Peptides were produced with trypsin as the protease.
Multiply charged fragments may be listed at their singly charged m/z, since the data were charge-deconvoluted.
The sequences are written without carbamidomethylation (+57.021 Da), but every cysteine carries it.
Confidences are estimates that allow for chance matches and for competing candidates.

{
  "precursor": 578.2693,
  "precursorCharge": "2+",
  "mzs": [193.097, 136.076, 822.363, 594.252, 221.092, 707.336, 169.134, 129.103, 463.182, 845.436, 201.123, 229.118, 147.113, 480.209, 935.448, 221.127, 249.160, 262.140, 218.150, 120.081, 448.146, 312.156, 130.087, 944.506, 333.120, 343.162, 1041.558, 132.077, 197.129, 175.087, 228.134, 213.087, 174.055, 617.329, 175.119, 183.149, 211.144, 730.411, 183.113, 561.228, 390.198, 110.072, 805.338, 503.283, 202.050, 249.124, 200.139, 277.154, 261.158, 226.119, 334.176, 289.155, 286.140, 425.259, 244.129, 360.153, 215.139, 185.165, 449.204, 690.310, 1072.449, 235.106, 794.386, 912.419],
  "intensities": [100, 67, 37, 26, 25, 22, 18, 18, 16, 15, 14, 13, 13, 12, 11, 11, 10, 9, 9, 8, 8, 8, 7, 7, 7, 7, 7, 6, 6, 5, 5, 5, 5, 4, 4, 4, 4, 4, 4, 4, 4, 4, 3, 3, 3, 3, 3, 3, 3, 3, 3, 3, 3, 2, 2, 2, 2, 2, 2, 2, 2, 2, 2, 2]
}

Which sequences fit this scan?
#1 GYIDINW[+31.9898]DK - 0.90

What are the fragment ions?
y1-H2O+ at 129.103, y1-NH3+ at 130.087, immonium Y at 136.076, y1+ at 147.113, a2+ at 193.097, internal IN-CO at 200.139, internal ID-CO at 201.123, b2+ at 221.092, internal IN at 228.134, internal ID at 229.118, y2-H2O+ at 244.129, internal YI-CO at 249.160, y2+ at 262.140, internal YI at 277.154, internal NW[+31.9898] at 333.120, b3+ at 334.176, internal DIN at 343.162, internal NW[+31.9898]D at 448.146, b4+ at 449.204, y3-NH3+ at 463.182, y3+ at 480.209, internal DINW[+31.9898] at 561.228, y4+ at 594.252, y5-NH3+ at 690.310, y5+ at 707.336, y6-NH3+ at 805.338, y6+ at 822.363, y7+ at 935.448

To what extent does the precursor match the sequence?
We calculate m/z 578.2695, so the error is -0.3 ppm.

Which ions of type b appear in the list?
b2, b3 and b4.

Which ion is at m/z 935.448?
m/z 935.448 = y7+; the last 7 residues (IDINWDK), charge 1+.

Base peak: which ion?
The peak at m/z 193.097 belongs to a2+, i.e. the first 2 residues (GY), charge 1+, minus CO.